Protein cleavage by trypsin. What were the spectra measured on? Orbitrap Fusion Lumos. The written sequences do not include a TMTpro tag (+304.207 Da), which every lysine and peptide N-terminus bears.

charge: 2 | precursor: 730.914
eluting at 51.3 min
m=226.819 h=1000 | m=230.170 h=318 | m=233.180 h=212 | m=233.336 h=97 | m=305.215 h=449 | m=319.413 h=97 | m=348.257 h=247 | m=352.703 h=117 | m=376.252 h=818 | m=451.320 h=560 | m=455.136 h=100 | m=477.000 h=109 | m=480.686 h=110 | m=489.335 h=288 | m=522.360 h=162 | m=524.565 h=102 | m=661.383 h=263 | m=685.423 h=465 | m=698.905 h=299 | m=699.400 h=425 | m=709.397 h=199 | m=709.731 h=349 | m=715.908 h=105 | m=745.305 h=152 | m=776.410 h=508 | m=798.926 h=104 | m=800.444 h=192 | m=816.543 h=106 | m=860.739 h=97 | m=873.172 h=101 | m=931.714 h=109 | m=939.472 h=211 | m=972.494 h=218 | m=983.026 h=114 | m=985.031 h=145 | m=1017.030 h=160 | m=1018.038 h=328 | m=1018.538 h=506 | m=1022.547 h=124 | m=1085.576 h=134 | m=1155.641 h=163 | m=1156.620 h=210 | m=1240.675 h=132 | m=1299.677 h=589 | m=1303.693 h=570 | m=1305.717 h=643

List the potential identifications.
  AIGDDYAK (99%)

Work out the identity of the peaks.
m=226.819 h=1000 none | m=230.170 h=318 none | m=233.180 h=212 none | m=233.336 h=97 none | m=305.215 h=449 cleaved tag | m=319.413 h=97 none | m=348.257 h=247 a1 | m=352.703 h=117 none | m=376.252 h=818 b1 | m=451.320 h=560 y1 | m=455.136 h=100 none | m=477.000 h=109 none | m=480.686 h=110 none | m=489.335 h=288 b2 | m=522.360 h=162 y2 | m=524.565 h=102 none | m=661.383 h=263 b4 | m=685.423 h=465 y3 | m=698.905 h=299 none | m=699.400 h=425 none | m=709.397 h=199 none | m=709.731 h=349 none | m=715.908 h=105 none | m=745.305 h=152 none | m=776.410 h=508 b5 | m=798.926 h=104 none | m=800.444 h=192 y4 | m=816.543 h=106 none | m=860.739 h=97 none | m=873.172 h=101 none | m=931.714 h=109 none | m=939.472 h=211 b6 | m=972.494 h=218 y6 | m=983.026 h=114 none | m=985.031 h=145 none | m=1017.030 h=160 none | m=1018.038 h=328 none | m=1018.538 h=506 none | m=1022.547 h=124 none | m=1085.576 h=134 y7 | m=1155.641 h=163 none | m=1156.620 h=210 none | m=1240.675 h=132 none | m=1299.677 h=589 none | m=1303.693 h=570 none | m=1305.717 h=643 none

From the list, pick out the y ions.
y1, y2, y3, y4, y6 and y7.